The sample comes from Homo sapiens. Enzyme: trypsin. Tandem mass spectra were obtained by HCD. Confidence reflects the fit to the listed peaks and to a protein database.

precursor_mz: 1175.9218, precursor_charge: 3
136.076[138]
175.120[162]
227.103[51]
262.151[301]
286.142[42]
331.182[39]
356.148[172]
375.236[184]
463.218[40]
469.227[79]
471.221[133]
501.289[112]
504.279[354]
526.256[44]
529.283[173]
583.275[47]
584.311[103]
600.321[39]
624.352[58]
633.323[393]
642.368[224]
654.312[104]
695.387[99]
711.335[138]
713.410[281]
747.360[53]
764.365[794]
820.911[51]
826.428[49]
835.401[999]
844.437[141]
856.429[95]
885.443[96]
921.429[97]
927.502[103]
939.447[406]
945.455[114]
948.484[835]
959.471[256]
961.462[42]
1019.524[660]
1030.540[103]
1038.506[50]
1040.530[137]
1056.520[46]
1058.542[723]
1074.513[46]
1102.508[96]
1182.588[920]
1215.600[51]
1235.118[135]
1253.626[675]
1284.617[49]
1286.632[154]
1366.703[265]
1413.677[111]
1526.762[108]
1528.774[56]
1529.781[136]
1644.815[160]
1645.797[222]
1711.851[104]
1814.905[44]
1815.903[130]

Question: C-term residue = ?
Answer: Arginine, R.

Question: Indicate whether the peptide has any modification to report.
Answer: The answer is no.

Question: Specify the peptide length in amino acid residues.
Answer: The peptide has 34 residues.

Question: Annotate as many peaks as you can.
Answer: [(175.120, "y1 +R"), (262.151, "y2 +S"), (375.236, "y3 +I"), (504.279, "y4 +E"), (633.323, "y5 +E"), (764.365, "y6 +M"), (835.401, "y7 +A"), (948.484, "y8 +I"), (1019.524, "y9 +A"), (1182.588, "y10 +Y"), (1253.626, "y11 +A"), (1366.703, "y12 +L"), (1529.781, "y13 +Y"), (1644.815, "y14 +D"), (1814.905, "y16 +GL"), (529.283, "b6"), (642.368, "b7 +L"), (713.410, "b8 +A"), (844.437, "b9 +M"), (959.471, "b10 +D"), (1058.542, "b11 +V"), (1413.677, "b14 +PEE"), (1526.762, "b15 +L"), (1711.851, "b18 +GGA"), (583.275, "y10-NH3 2+"), (624.352, "b7-H2O"), (695.387, "b8-H2O"), (826.428, "b9-H2O"), (1040.530, "b11-H2O"), (501.289, "a6"), (1030.540, "a11"), (227.103, "internal PE"), (286.142, "internal GLD"), (356.148, "internal PEE"), (463.218, "internal DYLA"), (526.256, "internal PEELG"), (136.076, "Imm-Y")]

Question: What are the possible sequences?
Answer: MGGLGLLAMDVPEELGGAGLDYLAYAIAMEEISR
Match confidence: 0.99

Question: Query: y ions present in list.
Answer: y1, y2, y3, y4, y5, y6, y7, y8, y9, y10, y11, y12, y13, y14 and y16.

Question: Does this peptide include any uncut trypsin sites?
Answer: None were missed.